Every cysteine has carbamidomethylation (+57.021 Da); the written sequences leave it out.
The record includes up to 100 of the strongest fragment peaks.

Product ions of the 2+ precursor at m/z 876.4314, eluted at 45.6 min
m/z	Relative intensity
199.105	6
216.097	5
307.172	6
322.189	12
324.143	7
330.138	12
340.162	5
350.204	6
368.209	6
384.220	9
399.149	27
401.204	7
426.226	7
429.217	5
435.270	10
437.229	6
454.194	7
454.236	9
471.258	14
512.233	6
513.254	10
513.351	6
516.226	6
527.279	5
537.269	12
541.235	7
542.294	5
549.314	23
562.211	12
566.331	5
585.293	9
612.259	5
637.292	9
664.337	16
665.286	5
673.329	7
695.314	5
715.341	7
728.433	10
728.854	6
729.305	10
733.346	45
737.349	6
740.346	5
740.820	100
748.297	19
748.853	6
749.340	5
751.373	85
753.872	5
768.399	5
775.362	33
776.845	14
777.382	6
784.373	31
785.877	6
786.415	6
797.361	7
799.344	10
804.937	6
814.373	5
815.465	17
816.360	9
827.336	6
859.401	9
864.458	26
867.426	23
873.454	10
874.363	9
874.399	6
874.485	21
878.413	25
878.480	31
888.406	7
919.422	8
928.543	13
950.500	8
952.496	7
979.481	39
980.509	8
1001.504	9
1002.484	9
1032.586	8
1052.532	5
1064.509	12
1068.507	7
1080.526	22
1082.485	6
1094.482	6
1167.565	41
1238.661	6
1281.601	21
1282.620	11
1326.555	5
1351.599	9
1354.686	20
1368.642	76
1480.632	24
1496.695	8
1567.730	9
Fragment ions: 322.189 y(2) +FR, 435.270 y(3) +L, 549.314 y(4) +N, 664.337 y(5) +D, 751.373 y(6) +S, 864.458 y(7) +I, 979.481 y(8) +D, 1080.526 y(9) +T, 1167.565 y(10) +S, 1281.601 y(11) +N, 1368.642 y(12) +S, 1496.695 y(13) +Q, 748.853 y(13)++, 1567.730 y(14) +A, 784.373 y(14)++, 384.220 b(4), 471.258 b(5) +S, 585.293 b(6) +N, 888.406 b(9) +STD, 1001.504 b(10) +I, 1351.599 y(12)-NH3, 740.346 y(13)-NH3++, 775.362 y(14)-H2O++, 454.236 b(5)-NH3, 867.426 parent-H2O++, 216.097 internal QS, 330.138 internal QSN
Sequences that fit:
1) AIAQSNSTDISDNLFR (prob. 99%)
Modified residues: none; Molecular formula: C73H118N22O28; Precursor error: -0.2 ppm; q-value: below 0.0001; Observed mass: 1750.848 Da; Order not shown by the fragments: A1-I2, F15-R16

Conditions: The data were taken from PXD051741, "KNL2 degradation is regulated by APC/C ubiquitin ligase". Sample from Arabidopsis thaliana. Conditions of this sample: extract: IgG bead affinity purification, in-gel tryptic digest. Protein cleavage by trypsin. Recorded on maXis.